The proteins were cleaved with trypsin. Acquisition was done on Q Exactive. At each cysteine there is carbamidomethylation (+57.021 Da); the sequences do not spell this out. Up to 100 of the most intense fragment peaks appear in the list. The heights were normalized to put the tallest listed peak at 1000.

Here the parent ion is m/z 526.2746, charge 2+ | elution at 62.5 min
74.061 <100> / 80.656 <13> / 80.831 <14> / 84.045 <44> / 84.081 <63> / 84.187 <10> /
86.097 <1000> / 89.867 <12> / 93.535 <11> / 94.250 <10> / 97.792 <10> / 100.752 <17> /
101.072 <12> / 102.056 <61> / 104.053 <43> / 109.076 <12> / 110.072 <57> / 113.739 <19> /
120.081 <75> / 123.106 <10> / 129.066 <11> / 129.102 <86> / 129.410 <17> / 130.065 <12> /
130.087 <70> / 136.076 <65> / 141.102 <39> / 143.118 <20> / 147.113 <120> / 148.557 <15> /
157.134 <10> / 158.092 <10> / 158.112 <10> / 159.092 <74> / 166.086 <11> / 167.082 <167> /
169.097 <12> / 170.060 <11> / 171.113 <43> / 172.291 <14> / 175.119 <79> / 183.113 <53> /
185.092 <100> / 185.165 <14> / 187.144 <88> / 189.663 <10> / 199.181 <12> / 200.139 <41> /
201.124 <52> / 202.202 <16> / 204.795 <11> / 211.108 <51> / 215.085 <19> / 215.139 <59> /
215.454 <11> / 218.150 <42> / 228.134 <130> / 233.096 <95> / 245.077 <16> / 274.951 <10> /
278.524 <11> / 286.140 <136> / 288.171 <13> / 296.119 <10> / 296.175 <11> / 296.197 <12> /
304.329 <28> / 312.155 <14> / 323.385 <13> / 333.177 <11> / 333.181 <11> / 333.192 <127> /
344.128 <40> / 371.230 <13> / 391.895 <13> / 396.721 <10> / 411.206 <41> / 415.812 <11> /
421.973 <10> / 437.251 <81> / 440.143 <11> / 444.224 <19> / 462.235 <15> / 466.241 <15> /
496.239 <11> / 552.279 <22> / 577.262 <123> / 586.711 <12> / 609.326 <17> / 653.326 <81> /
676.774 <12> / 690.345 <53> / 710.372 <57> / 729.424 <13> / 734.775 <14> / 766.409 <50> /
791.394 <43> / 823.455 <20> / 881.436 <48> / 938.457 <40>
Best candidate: LGDLTDYVR
Match confidence: confident
Mods: none; Chemical formula: C46H74N12O16; Error: +0.1 ppm; Explained intensity: 38%; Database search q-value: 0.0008; Measured neutral mass: 1050.535 Da; Order not fixed by the main ion series: Y7-V8
Fragment matches: 175.119: y1, 437.251: y3, 552.279: y4, 653.326: y5, 766.409: y6, 881.436: y7, 938.457: y8, 171.113: b2, 286.140: b3, 158.092: y1-NH3, 143.118: a2, 74.061: imm T, 86.097: imm L/I, 136.076: imm Y